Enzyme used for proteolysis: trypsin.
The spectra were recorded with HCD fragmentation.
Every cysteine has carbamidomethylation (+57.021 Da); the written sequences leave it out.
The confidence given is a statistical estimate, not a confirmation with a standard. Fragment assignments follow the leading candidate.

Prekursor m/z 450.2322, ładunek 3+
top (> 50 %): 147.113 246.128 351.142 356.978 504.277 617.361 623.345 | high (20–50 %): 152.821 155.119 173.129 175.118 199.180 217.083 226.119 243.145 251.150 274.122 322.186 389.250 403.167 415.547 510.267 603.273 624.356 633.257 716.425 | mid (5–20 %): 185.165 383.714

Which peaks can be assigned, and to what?
147.113  y1
389.250  y3
504.277  y4
617.361  y5
716.425  y6
274.122  b2
403.167  b3
633.257  b5
246.128  a2
243.145  NK internal

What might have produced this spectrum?
* CIEETVLDNKK - almost certain, 99%

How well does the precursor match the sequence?
Theoretical m/z = 450.2307, thus error = +3.2 ppm.